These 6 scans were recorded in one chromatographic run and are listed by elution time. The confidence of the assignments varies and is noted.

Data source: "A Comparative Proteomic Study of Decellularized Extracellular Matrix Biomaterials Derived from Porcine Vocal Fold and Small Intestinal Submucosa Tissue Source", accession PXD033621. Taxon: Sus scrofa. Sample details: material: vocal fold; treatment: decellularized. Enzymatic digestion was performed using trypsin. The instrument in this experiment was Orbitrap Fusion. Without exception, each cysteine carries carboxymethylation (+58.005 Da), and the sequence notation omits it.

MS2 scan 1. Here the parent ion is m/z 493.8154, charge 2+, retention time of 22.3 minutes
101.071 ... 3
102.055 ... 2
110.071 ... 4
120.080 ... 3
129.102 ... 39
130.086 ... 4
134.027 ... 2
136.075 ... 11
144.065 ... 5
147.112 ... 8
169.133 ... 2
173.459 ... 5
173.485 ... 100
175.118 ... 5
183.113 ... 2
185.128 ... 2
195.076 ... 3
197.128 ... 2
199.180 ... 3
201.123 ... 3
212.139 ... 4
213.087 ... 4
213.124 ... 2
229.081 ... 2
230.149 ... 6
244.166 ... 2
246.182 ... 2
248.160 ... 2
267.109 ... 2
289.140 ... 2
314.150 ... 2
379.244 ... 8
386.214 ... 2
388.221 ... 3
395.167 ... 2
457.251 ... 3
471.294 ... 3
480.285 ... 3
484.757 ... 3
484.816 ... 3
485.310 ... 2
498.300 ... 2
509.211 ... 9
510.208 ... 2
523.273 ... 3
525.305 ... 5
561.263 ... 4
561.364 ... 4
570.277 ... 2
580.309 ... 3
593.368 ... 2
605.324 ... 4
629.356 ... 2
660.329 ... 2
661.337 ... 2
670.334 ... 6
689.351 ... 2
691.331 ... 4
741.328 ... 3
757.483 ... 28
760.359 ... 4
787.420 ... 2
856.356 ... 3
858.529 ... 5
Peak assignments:
- 129.102: y1-H2O
- 130.086: y1-NH3
- 147.112: y1
- 212.139: b2-H2O
- 213.124: b2-NH3
- 230.149: b2
- 379.244: y7²⁺
- 561.364: y5
- 757.483: y7
- 858.529: y8
Proposed sequence: KTPVTVTLK
Confidence: near certain, 98%
Mass error: -0.9 ppm; Matched intensity: 29%; Bond coverage: 4 of 8; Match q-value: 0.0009; Order taken from the database: P3-V4, T5-L8
Further peaks fit a co-eluting peptide: HEQNIDCGGGYVK, 3+, precursor 493.22. Ions: y2 246.182, b2 267.109, b3 395.167, b4 509.211, y6 580.309, y8 856.356

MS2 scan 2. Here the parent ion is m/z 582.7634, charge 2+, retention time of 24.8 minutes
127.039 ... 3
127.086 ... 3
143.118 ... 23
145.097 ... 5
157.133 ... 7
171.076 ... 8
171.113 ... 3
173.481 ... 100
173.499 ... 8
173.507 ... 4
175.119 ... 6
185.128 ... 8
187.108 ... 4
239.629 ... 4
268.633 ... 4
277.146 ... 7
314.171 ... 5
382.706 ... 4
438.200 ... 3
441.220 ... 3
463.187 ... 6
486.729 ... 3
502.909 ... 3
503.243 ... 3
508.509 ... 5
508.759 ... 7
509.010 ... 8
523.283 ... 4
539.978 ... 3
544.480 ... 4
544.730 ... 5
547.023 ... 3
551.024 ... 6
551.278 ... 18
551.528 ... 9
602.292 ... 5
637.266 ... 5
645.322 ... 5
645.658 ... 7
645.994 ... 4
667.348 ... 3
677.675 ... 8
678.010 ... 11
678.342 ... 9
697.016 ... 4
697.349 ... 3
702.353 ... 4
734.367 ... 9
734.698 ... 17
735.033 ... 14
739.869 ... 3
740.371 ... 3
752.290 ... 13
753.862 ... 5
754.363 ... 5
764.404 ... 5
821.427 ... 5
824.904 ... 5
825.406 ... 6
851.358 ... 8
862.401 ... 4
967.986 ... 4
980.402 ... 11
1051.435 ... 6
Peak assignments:
- 157.133: a2
- 175.119: y1
- 185.128: b2
- 314.171: b3
- 637.266: y5
- 752.290: y6
- 851.358: y7
- 980.402: y8
- 1051.435: y9
Proposed sequence: IAEVDCTAER
Confidence: very likely, 90%
Mass error: -0.5 ppm; Matched intensity: 14%; Bond coverage: 6 of 9; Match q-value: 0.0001; Order taken from the database: C6-E9

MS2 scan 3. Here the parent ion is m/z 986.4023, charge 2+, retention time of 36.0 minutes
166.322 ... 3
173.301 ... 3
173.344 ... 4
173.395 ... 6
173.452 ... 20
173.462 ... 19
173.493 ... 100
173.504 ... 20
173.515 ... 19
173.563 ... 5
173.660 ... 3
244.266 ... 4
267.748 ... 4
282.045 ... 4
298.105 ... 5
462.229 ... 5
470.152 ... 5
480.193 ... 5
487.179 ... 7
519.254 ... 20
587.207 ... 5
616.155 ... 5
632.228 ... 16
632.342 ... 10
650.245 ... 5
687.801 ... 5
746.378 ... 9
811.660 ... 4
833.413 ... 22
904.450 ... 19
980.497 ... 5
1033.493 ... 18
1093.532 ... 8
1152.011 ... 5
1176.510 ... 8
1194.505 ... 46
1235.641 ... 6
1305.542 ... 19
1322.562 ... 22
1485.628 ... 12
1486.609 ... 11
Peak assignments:
- 298.105: b3-H2O
- 462.229: y4
- 470.152: b5-NH3
- 487.179: b5
- 519.254: y5
- 632.228: b6-H2O
- 632.342: y6
- 650.245: b6
- 746.378: y7
- 833.413: y8
- 904.450: y9
- 1033.493: y10
- 1176.510: y11-H2O
- 1194.505: y11
- 1305.542: y12-NH3
- 1322.562: y12
- 1485.628: y13
Proposed sequence: EDAGNYQCEASNLGNSNK
Confidence: near certain, 99%
Mass error: -0.6 ppm; Matched intensity: 47%; Bond coverage: 10 of 17; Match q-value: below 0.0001; Order taken from the database: E1-N5, N15-K18

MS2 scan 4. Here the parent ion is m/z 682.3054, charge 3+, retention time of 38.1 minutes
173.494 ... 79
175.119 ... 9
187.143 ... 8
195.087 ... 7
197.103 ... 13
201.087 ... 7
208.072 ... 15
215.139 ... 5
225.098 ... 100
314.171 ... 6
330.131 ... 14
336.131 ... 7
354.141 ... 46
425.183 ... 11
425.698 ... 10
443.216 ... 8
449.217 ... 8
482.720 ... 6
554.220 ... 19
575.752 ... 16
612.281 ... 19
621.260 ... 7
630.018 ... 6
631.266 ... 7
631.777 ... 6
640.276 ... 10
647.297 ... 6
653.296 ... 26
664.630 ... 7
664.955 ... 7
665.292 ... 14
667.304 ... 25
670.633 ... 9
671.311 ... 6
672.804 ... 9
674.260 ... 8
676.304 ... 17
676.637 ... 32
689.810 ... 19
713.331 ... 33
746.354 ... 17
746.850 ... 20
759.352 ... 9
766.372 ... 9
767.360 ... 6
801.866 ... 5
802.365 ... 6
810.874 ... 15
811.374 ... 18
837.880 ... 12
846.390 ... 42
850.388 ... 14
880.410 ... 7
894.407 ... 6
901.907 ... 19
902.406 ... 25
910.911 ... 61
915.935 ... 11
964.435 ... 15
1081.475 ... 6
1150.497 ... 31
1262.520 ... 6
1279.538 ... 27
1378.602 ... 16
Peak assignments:
- 175.119: y1
- 197.103: a2
- 201.087: internal EA
- 225.098: b2
- 314.171: internal AEI
- 330.131: internal EAE
- 336.131: b3-H2O
- 354.141: b3
- 425.183: b4
- 425.698: y6²⁺
- 443.216: internal EAEI
- 449.217: y3
- 482.720: y7²⁺
- 554.220: b5
- 575.752: y9²⁺
- 612.281: y4
- 631.266: y10-H2O²⁺
- 640.276: y10²⁺
- 653.296: y16³⁺
- 667.304: b6
- 676.304: precursor-H2O³⁺
- 676.637: precursor-NH3³⁺
- 689.810: y11²⁺
- 713.331: y5
- 746.354: y12²⁺
- 746.850: y12²⁺ isotope
- 766.372: b7
- 801.866: y13-H2O²⁺
- 802.365: y13-NH3²⁺
- 810.874: y13²⁺
- 811.374: y13²⁺ isotope
- 837.880: y14-NH3²⁺
- 846.390: y14²⁺
- 850.388: y6
- 901.907: y15-H2O²⁺
- 902.406: y15-NH3²⁺
- 910.911: y15²⁺
- 964.435: y7
- 1081.475: b10
- 1150.497: y9
- 1262.520: y10-NH3
- 1279.538: y10
- 1378.602: y11
Proposed sequence: SHEAEIVEGENHTYCIR
Confidence: near certain, 99%
Mass error: -0.6 ppm; Matched intensity: 78%; Bond coverage: 14 of 16; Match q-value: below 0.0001; Order taken from the database: G9-E10, C15-I16

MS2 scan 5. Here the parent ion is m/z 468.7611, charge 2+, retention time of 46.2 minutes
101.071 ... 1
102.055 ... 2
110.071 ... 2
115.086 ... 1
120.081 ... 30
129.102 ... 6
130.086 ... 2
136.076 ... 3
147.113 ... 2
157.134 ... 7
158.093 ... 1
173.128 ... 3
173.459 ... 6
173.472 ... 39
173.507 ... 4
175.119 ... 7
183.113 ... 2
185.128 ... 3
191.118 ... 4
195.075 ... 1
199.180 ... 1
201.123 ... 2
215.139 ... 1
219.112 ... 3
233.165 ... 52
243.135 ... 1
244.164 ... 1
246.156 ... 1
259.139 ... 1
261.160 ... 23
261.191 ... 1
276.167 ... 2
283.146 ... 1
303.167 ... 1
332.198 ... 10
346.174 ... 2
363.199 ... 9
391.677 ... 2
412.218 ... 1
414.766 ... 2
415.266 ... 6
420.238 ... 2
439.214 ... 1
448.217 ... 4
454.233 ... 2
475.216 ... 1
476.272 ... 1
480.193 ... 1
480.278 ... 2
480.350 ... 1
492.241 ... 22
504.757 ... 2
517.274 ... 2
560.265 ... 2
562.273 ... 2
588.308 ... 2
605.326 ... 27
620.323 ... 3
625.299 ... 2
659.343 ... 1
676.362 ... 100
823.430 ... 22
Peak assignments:
- 102.055: imm. E
- 120.081: imm. F
- 157.134: internal AI-CO
- 158.093: y1-NH3
- 175.119: y1
- 185.128: internal AI
- 191.118: internal FA-CO
- 215.139: internal IE-CO
- 219.112: internal FA
- 233.165: a2
- 243.135: internal IE
- 259.139: y2-NH3
- 261.160: b2
- 276.167: y2
- 303.167: y5²⁺
- 332.198: b3
- 346.174: y3-NH3
- 363.199: y3
- 412.218: y7²⁺
- 475.216: y4-NH3
- 492.241: y4
- 605.326: y5
- 659.343: y6-NH3
- 676.362: y6
- 823.430: y7
Proposed sequence: IFAIESTR
Confidence: near certain, 99%
Mass error: +0.0 ppm; Matched intensity: 74%; Bond coverage: 7 of 7; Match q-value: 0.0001; Order taken from the database: none

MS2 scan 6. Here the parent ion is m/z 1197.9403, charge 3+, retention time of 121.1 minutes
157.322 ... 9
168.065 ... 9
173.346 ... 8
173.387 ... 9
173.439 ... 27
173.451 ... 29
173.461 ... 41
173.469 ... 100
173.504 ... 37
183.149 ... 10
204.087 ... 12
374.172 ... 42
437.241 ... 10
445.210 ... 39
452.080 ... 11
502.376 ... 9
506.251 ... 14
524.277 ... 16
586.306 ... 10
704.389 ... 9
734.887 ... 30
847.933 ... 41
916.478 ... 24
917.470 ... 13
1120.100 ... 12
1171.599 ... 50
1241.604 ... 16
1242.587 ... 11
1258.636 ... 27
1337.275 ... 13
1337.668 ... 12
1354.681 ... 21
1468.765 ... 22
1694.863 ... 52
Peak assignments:
- 374.172: internal PFE
- 437.241: internal PEPL
- 445.210: internal PFEA
- 586.306: y11²⁺
- 704.389: y6
- 734.887: y14²⁺
- 847.933: y16²⁺
- 916.478: y8
- 1171.599: y11
- 1241.604: b12
- 1258.636: y12
- 1337.668: b13-NH3
- 1354.681: b13
- 1468.765: y14
- 1694.863: y16
Proposed sequence: QVVSVVQDEEAGLPFEAVPEPLSPASPDSVTELR
Confidence: toss-up, 60%
Competing matches: something else (toss-up, 40%)